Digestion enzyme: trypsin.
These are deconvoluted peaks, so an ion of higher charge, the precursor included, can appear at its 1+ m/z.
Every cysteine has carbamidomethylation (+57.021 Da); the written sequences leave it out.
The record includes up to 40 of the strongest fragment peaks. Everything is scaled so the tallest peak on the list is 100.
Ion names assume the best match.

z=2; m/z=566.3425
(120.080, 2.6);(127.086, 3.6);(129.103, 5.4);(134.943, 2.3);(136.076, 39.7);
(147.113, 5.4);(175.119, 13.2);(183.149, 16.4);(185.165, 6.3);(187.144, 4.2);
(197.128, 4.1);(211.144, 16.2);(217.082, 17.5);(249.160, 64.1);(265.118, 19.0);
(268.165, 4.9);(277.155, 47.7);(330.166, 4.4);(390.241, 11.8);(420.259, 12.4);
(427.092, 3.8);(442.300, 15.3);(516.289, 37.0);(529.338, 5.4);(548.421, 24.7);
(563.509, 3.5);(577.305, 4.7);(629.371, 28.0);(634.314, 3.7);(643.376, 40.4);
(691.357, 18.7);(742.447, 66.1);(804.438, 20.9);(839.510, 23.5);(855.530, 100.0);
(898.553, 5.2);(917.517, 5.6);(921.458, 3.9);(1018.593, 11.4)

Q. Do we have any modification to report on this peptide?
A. None to report.

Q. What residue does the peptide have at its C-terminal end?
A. Lysine (K).

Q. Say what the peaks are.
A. y1 +K 147.113, y4 +PVV 442.300, y5 +S 529.338, y6 +N 643.376, y7 +V 742.447, y8 +L 855.530, y9 +Y 1018.593, b2 +LY 277.155, b3 +L 390.241, y1-H2O 129.103, a2 249.160, internal PV 197.128, immonium Y 136.076

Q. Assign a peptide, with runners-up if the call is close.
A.
  LYLVNSPVVK, probability 99%